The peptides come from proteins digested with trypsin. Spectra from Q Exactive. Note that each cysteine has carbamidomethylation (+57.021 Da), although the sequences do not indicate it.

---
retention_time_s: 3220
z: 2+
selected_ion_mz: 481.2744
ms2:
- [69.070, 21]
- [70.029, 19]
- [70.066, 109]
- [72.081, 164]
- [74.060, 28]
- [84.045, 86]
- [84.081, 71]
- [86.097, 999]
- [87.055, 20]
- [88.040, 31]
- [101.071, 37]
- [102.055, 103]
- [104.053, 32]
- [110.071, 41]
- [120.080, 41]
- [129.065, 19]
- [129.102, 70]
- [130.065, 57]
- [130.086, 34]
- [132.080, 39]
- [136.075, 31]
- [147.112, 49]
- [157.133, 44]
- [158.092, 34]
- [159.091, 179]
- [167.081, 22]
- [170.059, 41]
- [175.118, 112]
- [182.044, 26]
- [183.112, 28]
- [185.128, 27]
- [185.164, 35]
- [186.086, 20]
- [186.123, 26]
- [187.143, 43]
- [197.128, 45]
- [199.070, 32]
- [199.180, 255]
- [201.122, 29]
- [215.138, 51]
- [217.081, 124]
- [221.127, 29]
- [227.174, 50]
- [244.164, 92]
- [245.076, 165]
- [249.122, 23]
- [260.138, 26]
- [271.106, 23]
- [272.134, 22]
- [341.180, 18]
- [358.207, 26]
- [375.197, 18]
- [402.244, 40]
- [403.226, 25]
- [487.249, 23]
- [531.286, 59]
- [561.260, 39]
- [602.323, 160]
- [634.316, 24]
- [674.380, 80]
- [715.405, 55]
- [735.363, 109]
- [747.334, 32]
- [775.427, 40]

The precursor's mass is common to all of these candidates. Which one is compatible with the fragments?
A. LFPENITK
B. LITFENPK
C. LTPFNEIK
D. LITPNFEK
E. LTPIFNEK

B; LITFENPK. In terms of matched b and y ions, the counts are 3 for A, 7 for B, 2 for C, 4 for D and 2 for E.

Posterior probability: 90%
Assigned peaks: imm. P at 70.066; imm. T at 74.060; imm. E-H2O at 84.045; imm. K-NH3 at 84.081; imm. L/I at 86.097; imm. N at 87.055; imm. E at 102.055; imm. F at 120.080; y1-H2O at 129.102; y1-NH3 at 130.086; y1 at 147.112; internal IT-CO at 187.143; internal IT-H2O at 197.128; a2 at 199.180; internal IT at 215.138; internal TF-CO at 221.127; b2 at 227.174; y2 at 244.164; internal TF at 249.122; y3-NH3 at 341.180; y3 at 358.207; y4 at 487.249; y5 at 634.316; y6 at 735.363